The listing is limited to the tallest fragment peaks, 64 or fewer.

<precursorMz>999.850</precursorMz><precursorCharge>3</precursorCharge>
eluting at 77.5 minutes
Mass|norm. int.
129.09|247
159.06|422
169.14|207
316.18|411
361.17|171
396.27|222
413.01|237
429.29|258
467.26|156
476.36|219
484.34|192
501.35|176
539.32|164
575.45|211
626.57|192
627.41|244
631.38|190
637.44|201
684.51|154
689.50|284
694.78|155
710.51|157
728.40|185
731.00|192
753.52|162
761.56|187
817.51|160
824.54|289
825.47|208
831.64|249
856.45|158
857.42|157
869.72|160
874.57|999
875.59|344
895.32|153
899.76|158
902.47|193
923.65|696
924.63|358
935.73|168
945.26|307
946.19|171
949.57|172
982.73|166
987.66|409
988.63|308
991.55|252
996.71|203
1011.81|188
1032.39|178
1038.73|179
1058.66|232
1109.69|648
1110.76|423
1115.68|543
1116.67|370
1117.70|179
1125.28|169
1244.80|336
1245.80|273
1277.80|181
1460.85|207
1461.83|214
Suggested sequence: TGKPVAQAAVWPAM[+15.9949]LSEEGALGQNVDTLK (0.99)
PTMs: oxidation on M14 | Elemental formula: C131H213N35O43S | Intensity explained: 54% | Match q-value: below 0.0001 | Source protein: Uncharacterized protein (TGME49_284620, S8FB83) | Observed mass: 2996.528 Da | Order not fixed by the main ion series: T1-A8, P12-A13, M14-L15, S16-E17, D26-K29
Fragment assignments: y4+ 476.36; y5+ 575.45; y6+ 689.50; y7+ 817.51; y8+ 874.57; y9+ 987.66; y10+ 1058.66; y11+ 1115.68; y12+ 1244.80; y14+ 1460.85; y14++ 731.00; y18++ 945.26; b8+ 753.52; b9+ 824.54; b9++ 413.01; b10+ 923.65; b11+ 1109.69; b13+ 1277.80; y8-H2O+ 856.45; y8+ 13C 875.59; b10+ 13C 924.63; y9+ 13C 988.63; b11+ 13C 1110.76; y11+ 13C 1116.67; y12+ 13C 1245.80; y14+ 13C 1461.83

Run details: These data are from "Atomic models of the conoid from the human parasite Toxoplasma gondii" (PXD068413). The sample originates from Toxoplasma gondii. Peptides were produced with trypsin as the protease. Data acquired on Orbitrap Eclipse. The fragment scans are low resolution (about ±0.5 m/z).